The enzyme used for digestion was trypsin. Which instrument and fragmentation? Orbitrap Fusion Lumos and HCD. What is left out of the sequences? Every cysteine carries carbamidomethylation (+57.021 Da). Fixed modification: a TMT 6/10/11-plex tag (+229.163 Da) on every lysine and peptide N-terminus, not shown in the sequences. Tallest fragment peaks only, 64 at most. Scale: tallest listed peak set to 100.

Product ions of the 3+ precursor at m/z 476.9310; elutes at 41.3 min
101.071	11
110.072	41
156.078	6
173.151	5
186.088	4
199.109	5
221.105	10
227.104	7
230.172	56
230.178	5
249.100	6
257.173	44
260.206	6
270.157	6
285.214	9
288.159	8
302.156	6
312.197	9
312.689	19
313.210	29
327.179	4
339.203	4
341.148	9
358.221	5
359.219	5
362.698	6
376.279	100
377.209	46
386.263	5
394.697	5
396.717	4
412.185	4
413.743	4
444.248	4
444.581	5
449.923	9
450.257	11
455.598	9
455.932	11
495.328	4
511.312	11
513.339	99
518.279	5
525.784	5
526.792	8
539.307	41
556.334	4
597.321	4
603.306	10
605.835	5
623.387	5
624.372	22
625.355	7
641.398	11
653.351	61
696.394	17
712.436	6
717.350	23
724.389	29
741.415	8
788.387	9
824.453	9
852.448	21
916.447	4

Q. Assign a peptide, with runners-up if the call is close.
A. M(+15.99)PENAQHK
ID confidence: 99%

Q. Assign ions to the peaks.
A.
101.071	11 [imm Q]
110.072	41 [imm H]
156.078	6 [unknown]
173.151	5 [unknown]
186.088	4 [internal NA]
199.109	5 [internal PE-CO]
221.105	10 [unknown]
227.104	7 [internal PE]
230.172	56 [intact tag]
230.178	5 [unknown]
249.100	6 [unknown]
257.173	44 [y2(2+)]
260.206	6 [unknown]
270.157	6 [unknown]
285.214	9 [unknown]
288.159	8 [unknown]
302.156	6 [unknown]
312.197	9 [unknown]
312.689	19 [y3-NH3(2+)]
313.210	29 [unknown]
327.179	4 [unknown]
339.203	4 [unknown]
341.148	9 [internal PEN]
358.221	5 [unknown]
359.219	5 [unknown]
362.698	6 [unknown]
376.279	100 [y1]
377.209	46 [b1]
386.263	5 [unknown]
394.697	5 [unknown]
396.717	4 [unknown]
412.185	4 [internal PENA]
413.743	4 [y5(2+)]
444.248	4 [unknown]
444.581	5 [unknown]
449.923	9 [unknown]
450.257	11 [unknown]
455.598	9 [precursor-CH4SO(3+)]
455.932	11 [precursor-CH4SO(3+)+i]
495.328	4 [y2-H2O]
511.312	11 [unknown]
513.339	99 [y2]
518.279	5 [y7-NH3(2+)]
525.784	5 [unknown]
526.792	8 [y7(2+)]
539.307	41 [b3-CH4SO]
556.334	4 [unknown]
597.321	4 [unknown]
603.306	10 [b3]
605.835	5 [unknown]
623.387	5 [y3-H2O]
624.372	22 [y3-NH3]
625.355	7 [unknown]
641.398	11 [y3]
653.351	61 [b4-CH4SO]
696.394	17 [unknown]
712.436	6 [y4]
717.350	23 [b4]
724.389	29 [b5-CH4SO]
741.415	8 [unknown]
788.387	9 [b5]
824.453	9 [unknown]
852.448	21 [b6-CH4SO]
916.447	4 [b6]

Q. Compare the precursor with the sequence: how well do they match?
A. Theoretical m/z = 476.9272, thus error = +8.0 ppm.

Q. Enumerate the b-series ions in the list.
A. b1, b3, b4, b5 and b6.

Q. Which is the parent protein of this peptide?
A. Stage IV sporulation protein A (Dhaf_3378, B8G2P6), residues 466 to 473.

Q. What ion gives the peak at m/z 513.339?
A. Ion: y2. m/z: 513.339. Corresponds to the last 2 residues (HK), charge 1+.